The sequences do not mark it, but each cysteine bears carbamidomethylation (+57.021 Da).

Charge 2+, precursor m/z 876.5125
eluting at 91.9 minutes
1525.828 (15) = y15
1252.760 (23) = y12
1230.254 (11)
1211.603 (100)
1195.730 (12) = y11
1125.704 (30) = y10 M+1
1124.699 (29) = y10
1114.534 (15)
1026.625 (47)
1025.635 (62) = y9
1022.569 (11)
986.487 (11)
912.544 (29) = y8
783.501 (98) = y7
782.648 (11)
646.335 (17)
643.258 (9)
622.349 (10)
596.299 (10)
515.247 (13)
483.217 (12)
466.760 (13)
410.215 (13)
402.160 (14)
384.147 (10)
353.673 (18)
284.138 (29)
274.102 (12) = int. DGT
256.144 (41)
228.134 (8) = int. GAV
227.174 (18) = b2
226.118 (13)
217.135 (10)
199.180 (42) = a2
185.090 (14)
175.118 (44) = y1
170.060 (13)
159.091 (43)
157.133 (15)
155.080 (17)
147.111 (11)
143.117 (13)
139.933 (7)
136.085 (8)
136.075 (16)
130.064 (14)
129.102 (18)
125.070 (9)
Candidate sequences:
1. LIDGTGAVLEPATLLIR (0.99)
Mods: none | Chemical formula: C79H138N20O24 | Precursor mass error: -5.0 ppm | Matched intensity: 40% | Cleavages seen: 8 of 16 | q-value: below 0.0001 | Protein match: Putative Imidazolonepropionase (NITMOv2_1037, A0A0K2G946) | Location: 10-26 | Observed mass: 1751.010 Da | Order not shown by the fragments: D3-T5, P11-I16

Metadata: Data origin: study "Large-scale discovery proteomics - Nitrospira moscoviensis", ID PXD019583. Origin (species): Nitrospira moscoviensis. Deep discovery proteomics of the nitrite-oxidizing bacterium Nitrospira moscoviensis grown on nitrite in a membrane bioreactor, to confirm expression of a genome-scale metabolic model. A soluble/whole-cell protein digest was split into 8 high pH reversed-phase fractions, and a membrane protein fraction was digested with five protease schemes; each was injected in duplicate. Conditions of this sample: run type: fraction series; strain: M-1; genome: NZ_CP011801.1; material: cells; medium: NOB mineral salts medium with nitrite; setting: membrane bioreactor, steady state; extract: soluble protein fraction, high pH reversed-phase fractionated; fraction: high pH fraction 8. Peptides were produced with trypsin as the protease. Source instrument: Q Exactive.